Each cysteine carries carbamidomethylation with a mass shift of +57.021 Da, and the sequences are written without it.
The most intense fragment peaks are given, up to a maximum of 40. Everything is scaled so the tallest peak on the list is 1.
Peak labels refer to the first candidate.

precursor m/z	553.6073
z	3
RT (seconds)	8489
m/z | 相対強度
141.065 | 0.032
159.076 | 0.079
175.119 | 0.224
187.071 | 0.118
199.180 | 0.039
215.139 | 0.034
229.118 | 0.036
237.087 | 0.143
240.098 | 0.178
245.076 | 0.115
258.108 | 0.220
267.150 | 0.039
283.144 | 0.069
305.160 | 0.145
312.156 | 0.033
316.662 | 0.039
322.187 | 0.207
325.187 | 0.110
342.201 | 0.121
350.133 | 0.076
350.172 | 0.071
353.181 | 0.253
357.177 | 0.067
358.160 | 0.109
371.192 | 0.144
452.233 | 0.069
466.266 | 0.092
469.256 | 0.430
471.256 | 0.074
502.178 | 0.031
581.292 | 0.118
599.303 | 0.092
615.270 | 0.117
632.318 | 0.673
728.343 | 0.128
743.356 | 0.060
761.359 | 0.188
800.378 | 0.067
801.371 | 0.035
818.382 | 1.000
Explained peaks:
y(1): 175.119
y(2): 322.187
y(3): 469.256
y(4): 632.318
y(4) 2+: 316.662
y(5): 761.359
y(6): 818.382
b(2): 258.108
b(3): 371.192
b(5): 599.303
b(6): 728.343
y(2)-NH3: 305.160
y(3)-NH3: 452.233
y(5)-H2O: 743.356
y(6)-H2O: 800.378
b(2)-H2O: 240.098
b(3)-H2O: 353.181
b(4)-H2O: 466.266
b(5)-H2O: 581.292
internal GE-CO: 159.076
internal GE: 187.071
internal LD: 229.118
internal DE: 245.076
internal ILD: 342.201
internal GEY: 350.133
internal LDE: 358.160
Candidate: EQILDEIGEYFFR, 99%
Elemental formula: C77H111N17O24 | Calculated monoisotopic mass: 1657.7988 Da | Bond coverage: 10 of 12 | Taxon: Bdellovibrio bacteriovorus | Neutral mass: 1657.800 Da | Order not shown by the fragments: E1-Q2, L4-D5

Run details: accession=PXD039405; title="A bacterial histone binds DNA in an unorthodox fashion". Experimental condition: organism: Bdellovibrio bacteriovorus; material: cells; extract: whole cell extract; method: Q Exactive, HCD, 120 min gradient. Proteins were cut into peptides with trypsin. Fragmentation method: HCD.